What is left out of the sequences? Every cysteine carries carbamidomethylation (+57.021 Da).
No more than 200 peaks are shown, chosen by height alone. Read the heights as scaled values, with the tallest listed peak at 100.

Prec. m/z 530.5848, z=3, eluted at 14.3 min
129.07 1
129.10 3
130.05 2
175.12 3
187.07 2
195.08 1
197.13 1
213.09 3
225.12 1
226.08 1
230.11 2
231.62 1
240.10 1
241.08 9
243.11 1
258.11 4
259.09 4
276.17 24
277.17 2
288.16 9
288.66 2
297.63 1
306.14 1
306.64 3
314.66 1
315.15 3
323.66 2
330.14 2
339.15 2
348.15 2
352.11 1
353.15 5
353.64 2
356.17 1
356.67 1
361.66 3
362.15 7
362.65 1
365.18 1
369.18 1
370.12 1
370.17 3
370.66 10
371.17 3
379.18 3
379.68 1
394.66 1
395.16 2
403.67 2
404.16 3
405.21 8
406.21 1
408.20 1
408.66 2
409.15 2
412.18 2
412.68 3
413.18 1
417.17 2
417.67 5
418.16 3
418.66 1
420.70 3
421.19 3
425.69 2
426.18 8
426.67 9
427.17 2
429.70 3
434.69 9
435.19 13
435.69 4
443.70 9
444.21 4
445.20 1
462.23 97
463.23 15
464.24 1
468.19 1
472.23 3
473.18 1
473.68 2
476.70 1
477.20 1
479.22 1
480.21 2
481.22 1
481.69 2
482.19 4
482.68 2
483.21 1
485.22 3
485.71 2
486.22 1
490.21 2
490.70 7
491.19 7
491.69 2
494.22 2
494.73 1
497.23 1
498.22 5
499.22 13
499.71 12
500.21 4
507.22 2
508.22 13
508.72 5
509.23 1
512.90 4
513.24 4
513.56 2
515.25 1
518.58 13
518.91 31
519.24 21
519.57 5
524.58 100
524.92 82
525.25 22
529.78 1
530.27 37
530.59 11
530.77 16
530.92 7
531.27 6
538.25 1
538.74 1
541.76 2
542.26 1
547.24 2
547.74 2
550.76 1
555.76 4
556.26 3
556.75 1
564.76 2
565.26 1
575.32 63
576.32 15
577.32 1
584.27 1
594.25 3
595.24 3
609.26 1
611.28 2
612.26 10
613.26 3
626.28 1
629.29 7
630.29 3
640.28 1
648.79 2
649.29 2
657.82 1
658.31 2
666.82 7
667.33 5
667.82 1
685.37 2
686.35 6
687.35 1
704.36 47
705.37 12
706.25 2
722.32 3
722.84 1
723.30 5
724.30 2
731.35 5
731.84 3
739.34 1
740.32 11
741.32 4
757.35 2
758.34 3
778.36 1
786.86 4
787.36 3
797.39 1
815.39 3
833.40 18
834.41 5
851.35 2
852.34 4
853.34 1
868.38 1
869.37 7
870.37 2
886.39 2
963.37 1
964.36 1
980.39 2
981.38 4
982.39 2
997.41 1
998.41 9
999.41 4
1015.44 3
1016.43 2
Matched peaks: 175.12 (y1), 276.17 (y2), 405.21 (y3), 462.23 (y4), 231.62 (y4 2+), 575.32 (y5), 288.16 (y5 2+), 704.36 (y6), 833.40 (y7), 666.82 (y11 2+), 731.35 (y12 2+), 258.11 (b2), 515.25 (b4), 629.29 (b5), 315.15 (b5 2+), 757.35 (b6), 379.18 (b6 2+), 886.39 (b7), 443.70 (b7 2+), 1015.44 (b8), 508.22 (b8 2+), 564.76 (b9 2+), 445.20 (y4-NH3), 686.35 (y6-H2O), 815.39 (y7-H2O), 408.20 (y7-H2O 2+), 472.23 (y8-H2O 2+), 657.82 (y11-H2O 2+), 658.31 (y11-NH3 2+), 722.84 (y12-NH3 2+), 240.10 (b2-H2O), 241.08 (b2-NH3), 369.18 (b3-NH3), 497.23 (b4-H2O), 498.22 (b4-NH3), 611.28 (b5-H2O), 612.26 (b5-NH3), 306.14 (b5-H2O 2+), 306.64 (b5-NH3 2+), 739.34 (b6-H2O), 740.32 (b6-NH3), 370.17 (b6-H2O 2+), 370.66 (b6-NH3 2+), 868.38 (b7-H2O), 869.37 (b7-NH3), 434.69 (b7-H2O 2+), 435.19 (b7-NH3 2+), 997.41 (b8-H2O), 998.41 (b8-NH3), 499.22 (b8-H2O 2+), 499.71 (b8-NH3 2+), 555.76 (b9-H2O 2+), 584.27 (b10-H2O 2+), 648.79 (b11-H2O 2+), 230.11 (a2), 524.58 (precursor-H2O 3+), 530.59 (precursor 3+), 187.07 (int GE), 243.11 (int NQ), 259.09 (int EE), 277.17 (y2 13C), 288.66 (y5 2+ 13C), 371.17 (b6-NH3 2+ 13C), 379.68 (b6 2+ 13C), 406.21 (y3 13C), 435.69 (b7-NH3 2+ 13C), 463.23 (y4 13C), 464.24 (y4 13C2), 508.72 (b8 2+ 13C), 509.23 (b8 2+ 13C2), 524.92 (precursor-H2O 3+ 13C), 525.25 (precursor-H2O 3+ 13C2), 556.26 (b9-H2O 2+ 13C), 565.26 (b9 2+ 13C), 576.32 (y5 13C), 577.32 (y5 13C2), 613.26 (b5-NH3 13C), 630.29 (b5 13C), 649.29 (b11-H2O 2+ 13C), 667.33 (y11 2+ 13C), 667.82 (y11 2+ 13C2), 687.35 (y6-H2O 13C), 705.37 (y6 13C), 731.84 (y12 2+ 13C), 741.32 (b6-NH3 13C), 870.37 (b7-NH3 13C), 999.41 (b8-NH3 13C), 1016.43 (b8 13C)
Best candidate: QEKENQEELGETR
ID confidence: very strong, 99%
Chemical formula: C63H104N20O28
Calculated mass: 1588.7329 Da
Cleavages seen: 11 of 12

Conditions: Sample details: run type: standard. The experiment used HCD for fragmentation. The peptides are synthetic standards.